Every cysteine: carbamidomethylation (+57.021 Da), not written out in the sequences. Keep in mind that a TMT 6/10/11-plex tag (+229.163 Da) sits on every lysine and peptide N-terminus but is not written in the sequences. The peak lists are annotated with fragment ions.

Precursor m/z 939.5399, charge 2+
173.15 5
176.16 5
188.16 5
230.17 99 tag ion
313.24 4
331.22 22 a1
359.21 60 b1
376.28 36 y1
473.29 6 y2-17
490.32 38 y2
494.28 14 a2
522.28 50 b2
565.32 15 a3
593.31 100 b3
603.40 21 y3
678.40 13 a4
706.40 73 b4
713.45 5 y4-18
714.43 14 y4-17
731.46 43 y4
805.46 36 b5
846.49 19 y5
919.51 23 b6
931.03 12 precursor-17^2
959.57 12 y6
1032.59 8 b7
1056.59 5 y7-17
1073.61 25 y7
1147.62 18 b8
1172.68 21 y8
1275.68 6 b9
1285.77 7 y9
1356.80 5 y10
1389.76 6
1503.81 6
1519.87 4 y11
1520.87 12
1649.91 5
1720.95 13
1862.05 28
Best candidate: EYAIVNLDQLNK
Confidence in the match: 99%
PTMs: only the fixed ones; Elemental formula: C79[13C]8H142N18[15N]2O25; Backbone bonds with an ion: 11 of 11; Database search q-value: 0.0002; From protein: Large ribosomal subunit protein uL15 (rplO, P0A0F5); Protein positions: 73-84; Protein's organism: Staphylococcus aureus; Measured neutral mass: 1877.065 Da

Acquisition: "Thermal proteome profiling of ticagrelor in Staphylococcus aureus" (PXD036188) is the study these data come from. Sample origin: Staphylococcus aureus. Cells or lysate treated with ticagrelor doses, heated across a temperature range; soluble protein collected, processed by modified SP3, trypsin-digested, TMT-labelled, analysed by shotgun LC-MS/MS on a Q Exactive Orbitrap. Experimental condition: tmt mix: ticagrelor doses and temperatures (2D thermal proteome profiling). The sample was digested using trypsin. Run on Q Exactive.